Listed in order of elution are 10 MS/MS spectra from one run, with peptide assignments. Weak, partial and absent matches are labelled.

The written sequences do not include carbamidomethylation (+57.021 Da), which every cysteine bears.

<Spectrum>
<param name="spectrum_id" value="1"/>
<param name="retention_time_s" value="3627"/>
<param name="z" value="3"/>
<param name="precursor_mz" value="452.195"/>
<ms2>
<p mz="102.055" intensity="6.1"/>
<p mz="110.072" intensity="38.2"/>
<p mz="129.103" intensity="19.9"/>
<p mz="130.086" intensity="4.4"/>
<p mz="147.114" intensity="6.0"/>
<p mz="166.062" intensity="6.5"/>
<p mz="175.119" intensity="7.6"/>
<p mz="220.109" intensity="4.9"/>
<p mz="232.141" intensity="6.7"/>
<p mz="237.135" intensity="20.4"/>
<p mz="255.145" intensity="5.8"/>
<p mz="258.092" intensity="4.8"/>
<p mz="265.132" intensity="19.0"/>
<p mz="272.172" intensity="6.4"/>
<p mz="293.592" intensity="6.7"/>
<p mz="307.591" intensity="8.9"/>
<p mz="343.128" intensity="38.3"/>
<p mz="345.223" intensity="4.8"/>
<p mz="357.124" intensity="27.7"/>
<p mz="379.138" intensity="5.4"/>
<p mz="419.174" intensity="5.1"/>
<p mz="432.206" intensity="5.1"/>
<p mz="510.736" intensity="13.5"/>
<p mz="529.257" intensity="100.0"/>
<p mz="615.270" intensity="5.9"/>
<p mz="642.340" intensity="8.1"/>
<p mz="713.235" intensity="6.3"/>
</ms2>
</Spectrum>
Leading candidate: no confident match

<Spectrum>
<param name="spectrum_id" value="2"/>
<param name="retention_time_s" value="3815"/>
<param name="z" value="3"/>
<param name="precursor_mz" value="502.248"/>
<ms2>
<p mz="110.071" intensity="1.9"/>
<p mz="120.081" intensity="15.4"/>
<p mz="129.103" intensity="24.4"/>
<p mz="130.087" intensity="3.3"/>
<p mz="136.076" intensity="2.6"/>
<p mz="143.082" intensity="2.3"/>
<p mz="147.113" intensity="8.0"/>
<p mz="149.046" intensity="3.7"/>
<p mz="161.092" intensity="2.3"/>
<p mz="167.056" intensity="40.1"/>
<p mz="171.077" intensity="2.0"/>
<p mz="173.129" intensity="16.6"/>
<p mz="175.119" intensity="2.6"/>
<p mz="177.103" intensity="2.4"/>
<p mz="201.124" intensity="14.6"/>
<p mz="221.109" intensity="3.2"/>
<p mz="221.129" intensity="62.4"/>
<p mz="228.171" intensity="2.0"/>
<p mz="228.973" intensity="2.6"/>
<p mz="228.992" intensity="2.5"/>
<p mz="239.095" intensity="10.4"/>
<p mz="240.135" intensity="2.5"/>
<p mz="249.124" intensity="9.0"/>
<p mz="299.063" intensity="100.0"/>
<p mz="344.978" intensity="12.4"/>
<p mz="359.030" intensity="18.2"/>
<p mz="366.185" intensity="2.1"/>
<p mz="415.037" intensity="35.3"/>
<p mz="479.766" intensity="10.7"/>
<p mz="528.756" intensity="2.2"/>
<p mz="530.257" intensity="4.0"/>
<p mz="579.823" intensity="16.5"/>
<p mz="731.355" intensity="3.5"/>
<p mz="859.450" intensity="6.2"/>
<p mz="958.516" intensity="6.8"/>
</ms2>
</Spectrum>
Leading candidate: no reliable match

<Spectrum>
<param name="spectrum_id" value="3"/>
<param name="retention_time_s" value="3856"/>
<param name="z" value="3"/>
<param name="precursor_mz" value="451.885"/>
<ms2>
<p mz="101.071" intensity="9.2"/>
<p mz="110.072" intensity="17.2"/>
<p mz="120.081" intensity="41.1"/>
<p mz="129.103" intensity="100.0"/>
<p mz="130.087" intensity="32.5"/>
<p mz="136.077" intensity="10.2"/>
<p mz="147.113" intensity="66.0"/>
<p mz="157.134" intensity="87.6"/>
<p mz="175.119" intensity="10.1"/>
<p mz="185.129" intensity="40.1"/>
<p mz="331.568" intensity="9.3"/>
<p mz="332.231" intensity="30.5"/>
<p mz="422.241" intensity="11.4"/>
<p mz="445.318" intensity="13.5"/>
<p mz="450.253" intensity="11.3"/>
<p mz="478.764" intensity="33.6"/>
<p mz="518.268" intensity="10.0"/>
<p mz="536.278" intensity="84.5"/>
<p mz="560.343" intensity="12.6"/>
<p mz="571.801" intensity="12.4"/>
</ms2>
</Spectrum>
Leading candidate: none found

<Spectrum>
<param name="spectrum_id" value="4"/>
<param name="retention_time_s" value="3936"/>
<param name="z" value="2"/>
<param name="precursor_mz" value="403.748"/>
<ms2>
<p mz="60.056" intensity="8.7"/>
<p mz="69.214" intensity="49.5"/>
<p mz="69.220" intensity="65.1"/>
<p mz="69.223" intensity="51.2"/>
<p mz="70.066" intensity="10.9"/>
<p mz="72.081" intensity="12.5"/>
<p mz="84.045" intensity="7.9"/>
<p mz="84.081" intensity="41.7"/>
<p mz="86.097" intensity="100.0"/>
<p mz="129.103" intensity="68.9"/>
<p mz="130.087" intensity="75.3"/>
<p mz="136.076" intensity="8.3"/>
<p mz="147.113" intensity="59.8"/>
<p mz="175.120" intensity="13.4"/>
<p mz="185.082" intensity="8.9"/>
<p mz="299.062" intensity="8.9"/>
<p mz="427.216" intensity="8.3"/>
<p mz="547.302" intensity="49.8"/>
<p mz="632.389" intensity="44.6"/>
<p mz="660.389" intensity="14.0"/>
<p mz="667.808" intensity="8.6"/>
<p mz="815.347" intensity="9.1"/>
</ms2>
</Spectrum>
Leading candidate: none found

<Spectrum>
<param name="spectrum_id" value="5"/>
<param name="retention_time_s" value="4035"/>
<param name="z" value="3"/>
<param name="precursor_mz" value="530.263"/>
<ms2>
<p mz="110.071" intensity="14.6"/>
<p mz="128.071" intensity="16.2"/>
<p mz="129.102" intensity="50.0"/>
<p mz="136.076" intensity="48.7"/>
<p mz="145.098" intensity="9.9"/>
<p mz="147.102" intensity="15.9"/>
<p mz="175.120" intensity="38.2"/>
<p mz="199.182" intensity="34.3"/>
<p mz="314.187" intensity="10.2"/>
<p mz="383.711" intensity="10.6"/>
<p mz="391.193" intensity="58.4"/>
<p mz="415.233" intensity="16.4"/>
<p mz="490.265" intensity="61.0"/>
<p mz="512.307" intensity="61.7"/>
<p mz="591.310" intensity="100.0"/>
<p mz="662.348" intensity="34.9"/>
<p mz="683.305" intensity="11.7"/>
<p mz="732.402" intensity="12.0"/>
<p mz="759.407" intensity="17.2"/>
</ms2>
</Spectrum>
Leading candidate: unidentified

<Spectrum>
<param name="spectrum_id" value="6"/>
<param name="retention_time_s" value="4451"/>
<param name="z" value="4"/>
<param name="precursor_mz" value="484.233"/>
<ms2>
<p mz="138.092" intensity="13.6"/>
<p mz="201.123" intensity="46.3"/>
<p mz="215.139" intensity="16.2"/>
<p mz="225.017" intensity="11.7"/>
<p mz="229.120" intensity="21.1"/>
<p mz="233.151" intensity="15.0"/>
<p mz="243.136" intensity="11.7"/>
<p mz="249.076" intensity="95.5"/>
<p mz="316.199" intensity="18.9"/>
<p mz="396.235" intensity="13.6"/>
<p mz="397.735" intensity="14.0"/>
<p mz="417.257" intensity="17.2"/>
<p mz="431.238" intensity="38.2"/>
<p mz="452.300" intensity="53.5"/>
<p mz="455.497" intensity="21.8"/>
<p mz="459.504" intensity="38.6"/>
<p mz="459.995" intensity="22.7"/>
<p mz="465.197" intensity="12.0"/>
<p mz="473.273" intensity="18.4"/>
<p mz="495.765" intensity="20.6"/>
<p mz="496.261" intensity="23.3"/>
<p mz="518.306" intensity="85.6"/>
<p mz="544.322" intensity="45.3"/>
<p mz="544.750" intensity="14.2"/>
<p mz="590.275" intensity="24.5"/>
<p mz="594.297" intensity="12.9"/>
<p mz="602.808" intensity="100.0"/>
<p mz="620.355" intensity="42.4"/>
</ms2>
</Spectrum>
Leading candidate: no peptide assigned

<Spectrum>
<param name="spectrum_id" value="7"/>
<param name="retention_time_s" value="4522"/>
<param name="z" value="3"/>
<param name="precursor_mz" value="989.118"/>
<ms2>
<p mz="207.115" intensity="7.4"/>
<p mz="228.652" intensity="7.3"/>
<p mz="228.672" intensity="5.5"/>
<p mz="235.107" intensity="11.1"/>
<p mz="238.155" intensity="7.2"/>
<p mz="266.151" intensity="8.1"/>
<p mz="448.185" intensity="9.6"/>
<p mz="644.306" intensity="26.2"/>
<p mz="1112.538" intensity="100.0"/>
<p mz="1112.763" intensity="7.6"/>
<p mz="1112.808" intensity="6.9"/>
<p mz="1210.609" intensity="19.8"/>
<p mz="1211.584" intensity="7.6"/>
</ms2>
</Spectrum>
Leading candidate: YASGS(+79.97)PVPSEENSNRVTETTTTTTVTR
Confidence: tentative, 50%
Close rivals: YAS(+79.97)GSPVPSEENSNRVTETTTTTTVTR - doubtful, 10%
Identified fragments for the first candidate: [(207.115, "a2"), (235.107, "b2"), (448.185, "b5-H3PO4"), (644.306, "b7-H3PO4"), (1112.538, "y20²⁺"), (1210.609, "y22²⁺")]

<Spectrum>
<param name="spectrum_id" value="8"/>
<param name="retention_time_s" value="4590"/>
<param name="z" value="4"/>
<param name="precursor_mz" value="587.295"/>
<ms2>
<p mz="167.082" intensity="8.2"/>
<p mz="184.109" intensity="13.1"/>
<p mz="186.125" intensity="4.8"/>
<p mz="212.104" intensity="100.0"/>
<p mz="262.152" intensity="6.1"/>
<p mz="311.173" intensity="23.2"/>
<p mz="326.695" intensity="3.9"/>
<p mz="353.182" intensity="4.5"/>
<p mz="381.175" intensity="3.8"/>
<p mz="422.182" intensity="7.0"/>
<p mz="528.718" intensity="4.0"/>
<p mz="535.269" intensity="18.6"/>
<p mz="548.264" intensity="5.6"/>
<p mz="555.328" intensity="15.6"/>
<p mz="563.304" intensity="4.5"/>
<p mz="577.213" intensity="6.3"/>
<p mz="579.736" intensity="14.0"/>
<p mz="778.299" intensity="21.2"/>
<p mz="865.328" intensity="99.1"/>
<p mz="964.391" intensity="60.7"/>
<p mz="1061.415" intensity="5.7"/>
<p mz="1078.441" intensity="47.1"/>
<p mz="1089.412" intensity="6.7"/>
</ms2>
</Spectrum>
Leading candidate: unidentified

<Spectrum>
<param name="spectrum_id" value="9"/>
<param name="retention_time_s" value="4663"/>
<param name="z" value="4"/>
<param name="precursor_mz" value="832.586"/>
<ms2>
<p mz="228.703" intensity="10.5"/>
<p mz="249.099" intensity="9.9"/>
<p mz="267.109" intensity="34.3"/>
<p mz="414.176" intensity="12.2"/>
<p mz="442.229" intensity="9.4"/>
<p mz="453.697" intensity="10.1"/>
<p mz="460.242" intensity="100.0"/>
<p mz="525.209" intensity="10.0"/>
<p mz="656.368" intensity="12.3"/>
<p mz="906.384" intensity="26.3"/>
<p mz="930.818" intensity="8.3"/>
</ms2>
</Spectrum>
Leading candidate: EHFEPEDDHSHVVGSQEYS(+79.97)ASGS(+79.97)PVPSEK
Confidence: doubtful, 10%
Close rivals: EHFEPEDDHSHVVGSQEYSAS(+79.97)GS(+79.97)PVPSEK - doubtful, 10%; EHFEPEDDHS(+79.97)HVVGSQEYSASGS(+79.97)PVPSEK - doubtful, 10%; EHFEPEDDHSHVVGS(+79.97)QEYSASGS(+79.97)PVPSEK - doubtful, 10%
Identified fragments for the first candidate: [(249.099, "b2-H2O"), (267.109, "b2"), (414.176, "b3"), (442.229, "y4-H2O"), (460.242, "y4"), (525.209, "b4-H2O"), (656.368, "y6")]

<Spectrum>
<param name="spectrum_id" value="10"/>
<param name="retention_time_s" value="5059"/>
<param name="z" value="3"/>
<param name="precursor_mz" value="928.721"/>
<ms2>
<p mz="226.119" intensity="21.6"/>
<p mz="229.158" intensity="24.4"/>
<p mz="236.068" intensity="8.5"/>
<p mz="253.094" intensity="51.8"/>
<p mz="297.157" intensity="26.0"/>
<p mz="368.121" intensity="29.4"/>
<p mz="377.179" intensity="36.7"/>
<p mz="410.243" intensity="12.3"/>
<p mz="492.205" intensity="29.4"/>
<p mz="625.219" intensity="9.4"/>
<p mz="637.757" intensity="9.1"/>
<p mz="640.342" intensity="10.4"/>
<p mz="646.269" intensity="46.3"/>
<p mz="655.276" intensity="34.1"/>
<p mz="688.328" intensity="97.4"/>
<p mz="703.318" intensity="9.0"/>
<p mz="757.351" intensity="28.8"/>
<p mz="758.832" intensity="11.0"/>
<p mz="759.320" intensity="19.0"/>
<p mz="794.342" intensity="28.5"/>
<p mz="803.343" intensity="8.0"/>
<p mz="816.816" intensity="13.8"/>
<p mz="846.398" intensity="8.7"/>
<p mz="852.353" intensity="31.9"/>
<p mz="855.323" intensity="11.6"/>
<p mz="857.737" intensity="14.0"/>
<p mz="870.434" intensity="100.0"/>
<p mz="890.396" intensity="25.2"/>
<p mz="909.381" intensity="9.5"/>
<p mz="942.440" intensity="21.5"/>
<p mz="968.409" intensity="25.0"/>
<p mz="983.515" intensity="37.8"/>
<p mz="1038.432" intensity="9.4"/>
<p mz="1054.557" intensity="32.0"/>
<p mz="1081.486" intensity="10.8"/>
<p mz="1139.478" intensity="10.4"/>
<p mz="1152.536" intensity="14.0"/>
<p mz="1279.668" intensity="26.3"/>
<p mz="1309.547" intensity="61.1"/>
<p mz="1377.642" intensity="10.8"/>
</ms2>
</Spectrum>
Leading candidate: DHDQERQETST(+79.97)PQAILS(+79.97)PVDSDR
Confidence: leaning, 75%
Close rivals: DHDQERQETS(+79.97)TPQAILS(+79.97)PVDSDR - doubtful, 20%
From protein: AO13 ankyrin (unc-44, Q17343) | Taxon: Caenorhabditis elegans
Identified fragments for the first candidate: [(226.119, "int PQ"), (253.094, "b2"), (297.157, "int PQA"), (368.121, "b3"), (377.179, "y3"), (410.243, "int PQAI"), (492.205, "y4"), (625.219, "b5"), (640.342, "y12-H3PO4²⁺"), (655.276, "b11-H3PO4²⁺"), (688.328, "y6"), (757.351, "y7-H3PO4"), (803.343, "b14-H3PO4²⁺"), (816.816, "b13²⁺"), (855.323, "y7"), (870.434, "y8-H3PO4"), (909.381, "b7"), (968.409, "y8"), (983.515, "y9-H3PO4"), (1038.432, "b8"), (1054.557, "y10-H3PO4"), (1081.486, "y9"), (1139.478, "b9"), (1152.536, "y10"), (1279.668, "y12-H3PO4"), (1309.547, "b11-H3PO4"), (1377.642, "y12")]

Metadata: The sample under study is from Caenorhabditis elegans. Conditions of this sample: material: whole animals, neuronal proteins labelled by TurboID; genotype: pan-neuronal pkc-1(A160E) gain of function; pan-neuronal TurboID; time: young adult; extract: streptavidin-enriched proteins, phosphopeptides. Proteolytic enzyme: trypsin. Setup: Q Exactive HF, HCD.